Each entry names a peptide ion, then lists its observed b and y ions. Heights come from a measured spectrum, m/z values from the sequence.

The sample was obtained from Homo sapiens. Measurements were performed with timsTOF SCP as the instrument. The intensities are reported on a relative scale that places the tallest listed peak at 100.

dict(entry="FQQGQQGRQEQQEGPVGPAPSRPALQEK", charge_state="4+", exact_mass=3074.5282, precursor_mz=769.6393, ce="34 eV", peak_list=[
    (276.134,43,"b2"),
    (404.193,58,"b3"),
    (404.214,31,"y3"),
    (461.214,56,"b4"),
    (517.298,33,"y4"),
    (529.760,84,"b9^2"),
    (588.335,94,"y5"),
    (589.273,41,"b5"),
    (594.281,70,"b10^2"),
    (597.336,56,"y11^2"),
    (625.846,98,"y12^2"),
    (658.311,77,"b11^2"),
    (685.388,40,"y6"),
    (717.331,16,"b6"),
    (722.340,64,"b12^2"),
    (723.907,71,"y14^2"),
    (752.418,48,"y15^2"),
    (774.353,28,"b7"),
    (786.861,100,"b13^2"),
    (815.372,70,"b14^2"),
    (816.939,57,"y16^2"),
    (880.968,70,"y17^2"),
    (913.432,28,"b16^2"),
    (941.943,26,"b17^2"),
    (944.997,62,"y18^2"),
    (1009.519,59,"y19^2"),
    (1187.555,39,"b10")
])

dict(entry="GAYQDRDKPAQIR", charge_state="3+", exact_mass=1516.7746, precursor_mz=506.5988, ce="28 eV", peak_list=[
    (244.153,3,"y4^2"),
    (288.203,5,"y2"),
    (292.129,5,"b3"),
    (292.679,22,"y5^2"),
    (356.727,12,"y6^2"),
    (403.675,4,"b7^2"),
    (414.240,1,"y7^2"),
    (416.262,10,"y3"),
    (420.188,4,"b4"),
    (467.723,5,"b8^2"),
    (487.299,31,"y4"),
    (492.291,28,"y8^2"),
    (516.249,11,"b9^2"),
    (535.215,2,"b5"),
    (549.804,21,"y9^2"),
    (551.767,4,"b10^2"),
    (584.352,100,"y5"),
    (613.834,66,"y10^2"),
    (615.797,3,"b11^2"),
    (672.339,4,"b12^2"),
    (691.316,3,"b6"),
    (695.365,89,"y11^2"),
    (712.446,7,"y6"),
    (730.884,3,"y12^2"),
    (806.343,14,"b7"),
    (827.473,2,"y7"),
    (934.438,19,"b8"),
    (1102.528,3,"b10")
])

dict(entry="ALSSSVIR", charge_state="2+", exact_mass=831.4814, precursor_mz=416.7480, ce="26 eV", peak_list=[
    (288.203,17,"y2"),
    (387.271,27,"y3"),
    (474.303,28,"y4"),
    (561.336,30,"y5"),
    (648.367,100,"y6"),
    (761.452,25,"y7")
])

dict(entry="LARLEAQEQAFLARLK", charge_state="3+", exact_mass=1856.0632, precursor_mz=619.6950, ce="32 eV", peak_list=[
    (341.230,79,"b3"),
    (374.247,75,"y6^2"),
    (487.335,75,"y4"),
    (520.280,46,"b9^2"),
    (555.799,68,"b10^2"),
    (583.356,73,"b5"),
    (600.419,53,"y5"),
    (654.393,32,"b6"),
    (747.488,100,"y6"),
    (758.928,54,"y13^2"),
    (782.452,73,"b7"),
    (818.525,38,"y7"),
    (855.986,62,"b15^2"),
    (911.495,44,"b8"),
    (946.583,40,"y8"),
    (1075.626,21,"y9")
])

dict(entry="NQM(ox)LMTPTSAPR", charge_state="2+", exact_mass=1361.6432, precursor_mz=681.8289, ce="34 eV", peak_list=[
    (243.109,62,"b2"),
    (390.144,100,"b3"),
    (430.241,54,"y4"),
    (503.228,77,"b4"),
    (628.341,37,"y6"),
    (729.389,57,"y7"),
    (860.429,64,"y8"),
    (973.514,80,"y9"),
    (1120.549,9,"y10")
])

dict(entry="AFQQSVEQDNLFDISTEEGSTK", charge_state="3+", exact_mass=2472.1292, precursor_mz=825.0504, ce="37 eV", peak_list=[
    (325.653,39,"y6^2"),
    (347.171,47,"b3"),
    (376.177,40,"y7^2"),
    (392.214,37,"y4"),
    (475.230,25,"b4"),
    (476.235,45,"y9^2"),
    (521.257,53,"y5"),
    (562.262,60,"b5"),
    (607.283,65,"y11^2"),
    (650.299,23,"y6"),
    (661.330,32,"b6"),
    (751.347,100,"y7"),
    (790.373,11,"b7"),
    (838.379,62,"y8"),
    (918.432,29,"b8"),
    (951.463,49,"y9"),
    (1033.458,9,"b9"),
    (1063.990,44,"y19^2"),
    (1066.490,33,"y10"),
    (1147.501,23,"b10"),
    (1213.558,28,"y11"),
    (1260.585,24,"b11"),
    (1326.642,25,"y12"),
    (1522.681,28,"b13")
])

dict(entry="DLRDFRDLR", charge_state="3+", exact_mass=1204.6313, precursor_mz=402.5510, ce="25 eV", peak_list=[
    (288.203,61,"y2"),
    (353.703,75,"y5^2"),
    (385.219,42,"b3"),
    (402.212,78,"b6^2"),
    (403.230,100,"y3"),
    (411.217,84,"y6^2"),
    (459.725,69,"b7^2"),
    (500.246,53,"b4"),
    (647.315,42,"b5")
])

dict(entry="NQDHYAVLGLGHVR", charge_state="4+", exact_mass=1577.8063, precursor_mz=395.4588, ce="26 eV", peak_list=[
    (358.136,48,"b3"),
    (376.232,100,"y7^2"),
    (468.268,50,"y4"),
    (581.352,65,"y5"),
    (638.373,86,"y6"),
    (751.457,27,"y7")
])

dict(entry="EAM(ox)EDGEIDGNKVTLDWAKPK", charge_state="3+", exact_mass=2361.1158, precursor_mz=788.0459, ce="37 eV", peak_list=[
    (201.087,21,"b2"),
    (244.166,47,"y2"),
    (315.192,30,"y5^2"),
    (348.122,47,"b3"),
    (372.261,20,"y3"),
    (372.706,17,"y6^2"),
    (429.248,23,"y7^2"),
    (443.298,29,"y4"),
    (477.165,26,"b4"),
    (479.771,49,"y8^2"),
    (529.306,26,"y9^2"),
    (592.192,24,"b5"),
    (593.353,29,"y10^2"),
    (629.377,42,"y5"),
    (649.213,14,"b6"),
    (650.375,25,"y11^2"),
    (653.267,11,"b12^2"),
    (678.885,45,"y12^2"),
    (702.801,19,"b13^2"),
    (736.399,82,"y13^2"),
    (744.404,42,"y6"),
    (753.325,21,"b14^2"),
    (778.256,2,"b7"),
    (792.941,57,"y14^2"),
    (809.867,12,"b15^2"),
    (857.462,24,"y15^2"),
    (857.488,30,"y7"),
    (867.380,9,"b16^2"),
    (885.973,92,"y16^2"),
    (891.340,9,"b8"),
    (943.486,100,"y17^2"),
    (958.536,36,"y8"),
    (960.420,23,"b17^2"),
    (1006.367,11,"b9"),
    (1008.008,100,"y18^2"),
    (1057.604,25,"y9"),
    (1059.986,16,"b19^2"),
    (1081.525,31,"y19^2"),
    (1108.512,30,"b20^2"),
    (1117.044,24,"y20^2"),
    (1177.431,10,"b11"),
    (1185.699,9,"y10"),
    (1356.763,7,"y12")
])

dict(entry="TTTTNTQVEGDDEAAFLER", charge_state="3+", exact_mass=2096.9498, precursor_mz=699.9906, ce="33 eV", peak_list=[
    (304.150,47,"b3"),
    (304.162,57,"y2"),
    (405.198,41,"b4"),
    (417.246,100,"y3"),
    (418.219,40,"y7^2"),
    (519.241,31,"b5"),
    (561.757,29,"y10^2"),
    (564.314,42,"y4"),
    (620.289,43,"b6"),
    (626.278,44,"y11^2"),
    (635.351,40,"y5"),
    (675.812,29,"y12^2"),
    (706.388,54,"y6"),
    (739.842,40,"y13^2"),
    (748.347,26,"b7"),
    (835.431,26,"y7"),
    (847.416,32,"b8"),
    (950.458,37,"y8"),
    (976.458,39,"b9"),
    (1065.485,34,"y9"),
    (1122.506,21,"y10"),
    (1251.549,26,"y11"),
    (1350.617,35,"y12")
])

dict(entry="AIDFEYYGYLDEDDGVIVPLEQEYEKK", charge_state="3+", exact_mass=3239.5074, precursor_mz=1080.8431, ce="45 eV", peak_list=[
    (300.155,65,"b3"),
    (447.224,70,"b4"),
    (576.266,57,"b5"),
    (582.301,56,"y9^2"),
    (631.835,57,"y10^2"),
    (688.377,33,"y11^2"),
    (696.356,50,"y5"),
    (739.330,37,"b6"),
    (824.415,43,"y6"),
    (902.393,84,"b7"),
    (1003.484,6,"y17^2"),
    (1066.542,23,"y8"),
    (1170.068,39,"y20^2"),
    (1251.600,100,"y21^2")
])

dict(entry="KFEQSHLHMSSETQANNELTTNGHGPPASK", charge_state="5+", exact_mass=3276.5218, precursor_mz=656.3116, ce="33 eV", peak_list=[
    (276.171,43,"b2"),
    (499.287,47,"y5"),
    (556.309,41,"y6"),
    (613.293,46,"b10^2"),
    (693.368,49,"y7"),
    (721.330,59,"b12^2"),
    (750.389,32,"y8"),
    (771.854,100,"b13^2"),
    (870.447,32,"b7")
])